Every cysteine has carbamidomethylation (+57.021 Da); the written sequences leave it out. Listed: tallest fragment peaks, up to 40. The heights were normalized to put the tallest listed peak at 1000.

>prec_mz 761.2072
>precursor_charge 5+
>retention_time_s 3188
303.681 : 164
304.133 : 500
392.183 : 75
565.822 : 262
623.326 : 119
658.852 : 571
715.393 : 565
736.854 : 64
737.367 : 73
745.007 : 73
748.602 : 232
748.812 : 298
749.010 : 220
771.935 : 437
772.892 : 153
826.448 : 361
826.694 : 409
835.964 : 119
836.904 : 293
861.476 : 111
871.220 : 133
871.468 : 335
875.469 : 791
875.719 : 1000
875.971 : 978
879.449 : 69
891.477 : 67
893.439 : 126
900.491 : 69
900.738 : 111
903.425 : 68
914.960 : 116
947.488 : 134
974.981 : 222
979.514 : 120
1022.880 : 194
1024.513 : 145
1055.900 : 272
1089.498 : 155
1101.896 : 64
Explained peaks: 565.82 y9^2, 623.33 y10^2, 658.85 y11^2, 715.39 y12^2, 771.94 y13^2, 835.96 y14^2, 979.51 y17^2, 1022.88 y26^3, 1055.90 y27^3, 304.13 b3
Assignment: M(ox)GVPVHVNIEEIRKPETDAQLIADSITQQLERR
Estimated probability: 0.90
Modifications: oxidation on M1 | Chemical formula: C162H273N49O54S | Precursor error: +4.0 ppm | Intensity explained: 31% | Backbone bonds with an ion: 10 of 32 | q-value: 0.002 | Observed mass: 3801.000 Da | Residues whose order the peaks leave open: M1-V3, P4-H6, N8-E16, T17-A19, S25-R33

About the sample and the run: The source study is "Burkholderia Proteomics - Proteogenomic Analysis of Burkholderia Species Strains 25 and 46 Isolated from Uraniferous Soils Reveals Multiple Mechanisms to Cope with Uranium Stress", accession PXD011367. The sample comes from Burkholderia sp. H5.7(2011). Protease used: trypsin. The mass spectrometer was Q Exactive.